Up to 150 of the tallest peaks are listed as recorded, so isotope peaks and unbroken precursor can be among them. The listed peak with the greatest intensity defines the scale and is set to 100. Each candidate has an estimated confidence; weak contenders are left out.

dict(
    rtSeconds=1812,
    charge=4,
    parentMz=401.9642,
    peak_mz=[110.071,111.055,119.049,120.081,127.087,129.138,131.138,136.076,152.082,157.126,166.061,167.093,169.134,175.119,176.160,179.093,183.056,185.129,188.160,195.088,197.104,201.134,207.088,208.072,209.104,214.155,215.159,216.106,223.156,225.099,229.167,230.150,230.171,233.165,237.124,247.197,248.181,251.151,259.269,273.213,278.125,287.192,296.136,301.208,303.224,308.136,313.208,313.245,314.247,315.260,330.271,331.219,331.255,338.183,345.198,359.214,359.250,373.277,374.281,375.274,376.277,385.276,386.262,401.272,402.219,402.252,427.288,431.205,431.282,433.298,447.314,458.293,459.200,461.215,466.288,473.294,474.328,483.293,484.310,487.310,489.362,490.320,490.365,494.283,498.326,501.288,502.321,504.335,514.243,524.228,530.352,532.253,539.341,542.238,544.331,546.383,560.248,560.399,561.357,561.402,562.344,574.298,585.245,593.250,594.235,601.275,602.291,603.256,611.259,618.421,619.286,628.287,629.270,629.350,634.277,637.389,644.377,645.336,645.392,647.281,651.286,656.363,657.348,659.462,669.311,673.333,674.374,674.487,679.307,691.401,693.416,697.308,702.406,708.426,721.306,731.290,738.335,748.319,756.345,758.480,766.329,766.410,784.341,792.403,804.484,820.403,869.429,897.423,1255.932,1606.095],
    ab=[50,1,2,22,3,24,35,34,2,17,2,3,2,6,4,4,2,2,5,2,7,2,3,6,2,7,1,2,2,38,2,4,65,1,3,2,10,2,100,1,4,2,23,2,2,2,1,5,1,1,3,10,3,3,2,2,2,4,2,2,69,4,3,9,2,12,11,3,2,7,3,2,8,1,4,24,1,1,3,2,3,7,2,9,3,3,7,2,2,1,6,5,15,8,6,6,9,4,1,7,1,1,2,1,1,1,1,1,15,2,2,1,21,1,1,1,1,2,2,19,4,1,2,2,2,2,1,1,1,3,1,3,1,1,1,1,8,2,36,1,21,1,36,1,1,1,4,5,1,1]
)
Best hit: SHAYTSHLFANK(tmt) (confidence 0.99)
Elemental formula: C70[13C]4H110N19[15N]O20 | Explained intensity: 58% | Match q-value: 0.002 | Source protein: Large ribosomal subunit protein bL35 (rpmI, P55874) | Position in protein: 25-36 | Organism: Bacillus subtilis | Order not fixed by the main ion series: S1-H2
Interpreted peaks:
376.277	y1
490.320	y2
561.357	y3
708.426	y4
225.099	b2
296.136	b3
459.200	b4
560.248	b5
647.281	b6
784.341	b7
897.423	b8
359.250	y1-NH3
473.294	y2-NH3
544.331	y3-NH3
691.401	y4-NH3
804.484	y5-NH3
207.088	b2-H2O
278.125	b3-H2O
542.238	b5-H2O
629.270	b6-H2O
766.329	b7-H2O
197.104	a2
431.205	a4
532.253	a5
619.286	a6
756.345	a7
869.429	a8
209.104	int HA
223.156	int HL-CO
251.151	int HL
338.183	int SHL
110.071	imm(H)
120.081	imm(F)
136.076	imm(Y)
230.171	cleaved tag
129.138	tag reporter
131.138	tag reporter

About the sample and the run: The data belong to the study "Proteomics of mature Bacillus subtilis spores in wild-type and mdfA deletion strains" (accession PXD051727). Species of origin: Bacillus subtilis PY79. Sample conditions: strain: PY79; material: mature spores; extract: high pH reversed-phase peptide fraction; fraction: 4. Peptides were produced with trypsin as the protease. Spectra were acquired on Orbitrap Fusion.